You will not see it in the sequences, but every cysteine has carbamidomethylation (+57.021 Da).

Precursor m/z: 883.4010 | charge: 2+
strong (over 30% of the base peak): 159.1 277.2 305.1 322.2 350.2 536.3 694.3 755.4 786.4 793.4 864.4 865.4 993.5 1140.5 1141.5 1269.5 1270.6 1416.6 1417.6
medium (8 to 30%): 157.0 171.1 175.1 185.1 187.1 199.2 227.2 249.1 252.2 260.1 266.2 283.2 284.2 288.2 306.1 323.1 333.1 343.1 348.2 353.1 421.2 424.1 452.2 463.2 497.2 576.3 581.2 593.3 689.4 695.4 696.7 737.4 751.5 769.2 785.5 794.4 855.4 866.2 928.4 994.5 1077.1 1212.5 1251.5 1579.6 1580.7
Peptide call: WYFEFEAVTTGEMR [99%]
Chemical formula: C82H112N18O24S
Error: +3.2 ppm
Explained intensity: 53%
Observed mass: 1764.787 Da
Residues the ladder does not order: T10-E12
Peaks accounted for: y1-H2O = 157.0, y1 = 175.1, y2-H2O = 288.2, y2 = 306.1, a2 = 322.2, b2 = 350.2, b3 = 497.2, y5-NH3 = 576.3, y5 = 593.3, y6 = 694.3, y6 13C = 695.4, b5-H2O = 755.4, y7 = 793.4, y7 13C = 794.4, y8 = 864.4, y9 = 993.5, y9 13C = 994.5, y10 = 1140.5, y10 13C = 1141.5, y11-H2O = 1251.5, y11 = 1269.5, y11 13C = 1270.6, y12 = 1416.6, y12 13C = 1417.6, y13 = 1579.6, y13 13C = 1580.7

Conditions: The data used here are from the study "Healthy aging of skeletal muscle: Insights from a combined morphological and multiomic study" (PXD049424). The specimen is from Homo sapiens. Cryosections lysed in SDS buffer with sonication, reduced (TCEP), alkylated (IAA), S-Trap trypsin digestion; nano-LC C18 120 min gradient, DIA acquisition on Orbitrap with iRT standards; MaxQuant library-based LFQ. enzyme=trypsin. Tandem mass spectra were obtained on Orbitrap Fusion Lumos by means of HCD fragmentation. Fragment masses are of low resolution, good to about 0.5 m/z.